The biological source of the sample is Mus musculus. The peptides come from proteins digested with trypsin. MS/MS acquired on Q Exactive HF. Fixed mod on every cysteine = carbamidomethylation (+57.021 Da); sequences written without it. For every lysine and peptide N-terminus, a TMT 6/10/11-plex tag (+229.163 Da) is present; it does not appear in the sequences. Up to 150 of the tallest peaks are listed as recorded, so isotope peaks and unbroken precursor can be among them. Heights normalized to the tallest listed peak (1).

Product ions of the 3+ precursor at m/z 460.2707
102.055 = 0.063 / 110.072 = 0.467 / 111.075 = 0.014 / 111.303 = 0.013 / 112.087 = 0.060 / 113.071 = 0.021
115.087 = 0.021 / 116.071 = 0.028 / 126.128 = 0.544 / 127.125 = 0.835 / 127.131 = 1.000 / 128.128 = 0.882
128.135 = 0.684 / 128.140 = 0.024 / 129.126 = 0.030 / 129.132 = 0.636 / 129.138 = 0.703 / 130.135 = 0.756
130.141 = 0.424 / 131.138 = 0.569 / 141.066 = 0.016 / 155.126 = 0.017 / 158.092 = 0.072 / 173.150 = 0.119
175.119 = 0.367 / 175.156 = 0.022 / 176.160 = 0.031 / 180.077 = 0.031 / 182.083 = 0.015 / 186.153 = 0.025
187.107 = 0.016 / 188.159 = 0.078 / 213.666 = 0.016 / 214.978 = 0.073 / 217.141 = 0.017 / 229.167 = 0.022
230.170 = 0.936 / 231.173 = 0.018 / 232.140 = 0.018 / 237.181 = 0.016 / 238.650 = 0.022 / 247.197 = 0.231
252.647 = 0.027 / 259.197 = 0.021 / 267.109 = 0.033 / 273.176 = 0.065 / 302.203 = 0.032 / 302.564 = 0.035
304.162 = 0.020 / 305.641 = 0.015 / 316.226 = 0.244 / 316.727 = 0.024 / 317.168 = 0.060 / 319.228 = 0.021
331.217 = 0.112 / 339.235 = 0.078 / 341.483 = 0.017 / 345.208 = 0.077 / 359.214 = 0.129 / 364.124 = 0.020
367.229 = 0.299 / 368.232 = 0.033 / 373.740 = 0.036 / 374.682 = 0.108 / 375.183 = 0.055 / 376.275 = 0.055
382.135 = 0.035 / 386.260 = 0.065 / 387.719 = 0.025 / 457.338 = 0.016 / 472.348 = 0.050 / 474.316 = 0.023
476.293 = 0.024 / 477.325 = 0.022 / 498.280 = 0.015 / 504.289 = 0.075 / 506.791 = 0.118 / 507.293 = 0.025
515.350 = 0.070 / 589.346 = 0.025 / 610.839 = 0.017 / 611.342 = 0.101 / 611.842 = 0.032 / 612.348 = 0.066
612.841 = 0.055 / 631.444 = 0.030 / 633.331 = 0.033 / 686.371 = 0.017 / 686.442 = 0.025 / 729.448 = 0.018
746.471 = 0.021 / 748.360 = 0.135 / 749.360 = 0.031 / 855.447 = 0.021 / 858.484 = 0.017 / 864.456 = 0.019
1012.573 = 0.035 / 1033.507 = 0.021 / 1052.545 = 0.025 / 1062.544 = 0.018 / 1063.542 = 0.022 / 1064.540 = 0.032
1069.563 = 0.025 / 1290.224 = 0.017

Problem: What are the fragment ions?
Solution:
| m/z | ion |
|---|---|
| 102.055 | imm(E) |
| 110.072 | imm(H) |
| 111.075 | imm(H) 13C |
| 112.087 | imm(R-NH3) |
| 126.128 | reporter ion |
| 127.125 | reporter ion |
| 127.131 | reporter ion |
| 128.128 | reporter ion |
| 128.135 | reporter ion |
| 128.140 | reporter ion |
| 129.126 | reporter ion |
| 129.132 | reporter ion |
| 129.138 | reporter ion |
| 130.135 | reporter ion |
| 130.141 | reporter ion |
| 131.138 | reporter ion |
| 158.092 | y1-NH3 |
| 175.119 | y1 |
| 230.170 | tag ion |
| 231.173 | tag ion 13C |
| 252.647 | b2²⁺ |
| 267.109 | internal HE |
| 316.226 | y3²⁺ |
| 316.727 | y3²⁺ 13C |
| 317.168 | b3²⁺ |
| 339.235 | a1 |
| 364.124 | internal HED-H2O |
| 367.229 | b1 |
| 368.232 | b1 13C |
| 373.740 | y4²⁺ |
| 374.682 | b4²⁺ |
| 375.183 | b4²⁺ 13C |
| 382.135 | internal HED |
| 476.293 | a2 |
| 498.280 | y6-NH3²⁺ |
| 504.289 | b2 |
| 506.791 | y6²⁺ |
| 507.293 | y6²⁺ 13C |
| 515.350 | y2-NH3 |
| 631.444 | y3 |
| 633.331 | b3 |
| 729.448 | y4-NH3 |
| 746.471 | y4 |
| 748.360 | b4 |
| 749.360 | b4 13C |
| 858.484 | y5-NH3 |
| 1012.573 | y6 |

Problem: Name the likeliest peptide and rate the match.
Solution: HHEDVKR (confidence 98%)

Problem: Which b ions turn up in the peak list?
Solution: b1, b2, b3 and b4.

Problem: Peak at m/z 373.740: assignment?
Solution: What appears at m/z 373.740 is y4²⁺, namely the last 4 residues (DVKR), charge 2+.

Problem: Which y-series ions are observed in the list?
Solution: y1, y3, y4 and y6.

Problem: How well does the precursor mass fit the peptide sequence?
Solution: Calculation gives m/z 460.2700, hence an error of +1.4 ppm.